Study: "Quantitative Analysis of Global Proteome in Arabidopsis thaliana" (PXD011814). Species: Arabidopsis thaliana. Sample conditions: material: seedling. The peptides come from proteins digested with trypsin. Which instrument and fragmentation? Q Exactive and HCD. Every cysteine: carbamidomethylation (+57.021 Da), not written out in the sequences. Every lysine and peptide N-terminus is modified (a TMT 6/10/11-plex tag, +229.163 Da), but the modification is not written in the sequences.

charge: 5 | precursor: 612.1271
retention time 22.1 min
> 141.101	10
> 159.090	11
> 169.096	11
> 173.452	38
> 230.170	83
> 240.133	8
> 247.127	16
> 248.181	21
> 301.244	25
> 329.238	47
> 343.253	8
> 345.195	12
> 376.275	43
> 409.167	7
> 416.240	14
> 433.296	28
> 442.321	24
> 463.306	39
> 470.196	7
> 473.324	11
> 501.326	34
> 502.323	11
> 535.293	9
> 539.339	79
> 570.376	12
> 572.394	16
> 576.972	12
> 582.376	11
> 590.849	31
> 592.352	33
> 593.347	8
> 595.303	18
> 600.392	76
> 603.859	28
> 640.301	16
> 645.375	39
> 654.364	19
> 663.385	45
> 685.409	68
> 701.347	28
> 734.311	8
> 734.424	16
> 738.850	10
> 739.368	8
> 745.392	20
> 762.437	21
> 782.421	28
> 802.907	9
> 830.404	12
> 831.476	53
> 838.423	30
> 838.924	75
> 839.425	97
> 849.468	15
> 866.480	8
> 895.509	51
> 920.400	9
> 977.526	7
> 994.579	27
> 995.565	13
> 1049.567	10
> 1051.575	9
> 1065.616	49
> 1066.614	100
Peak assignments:
* 376.275 = y1
* 463.306 = y2
* 592.352 = y3
* 663.385 = y4
* 734.424 = y5
* 831.476 = y6
* 416.240 = y6^2
* 343.253 = b1
* 501.326 = b3
* 600.392 = b4
* 645.375 = y4-18
* 582.376 = b4-18
* 1051.575 = b11-18
* 473.324 = a3
* 572.394 = a4
* 240.133 = int(APA)
* 230.170 = intact tag
Candidate peptides:
1) LASVPSGGGGGVAVASATSGGGGGGGAPAAESK | 0.90
Modifications: only the fixed ones
Monoisotopic mass: 3055.5940 Da
Precursor error: +1.7 ppm
Matched intensity: 31%
Precursor neutral mass: 3055.599 Da
Residues whose order the peaks leave open: A2-S3, P5-A27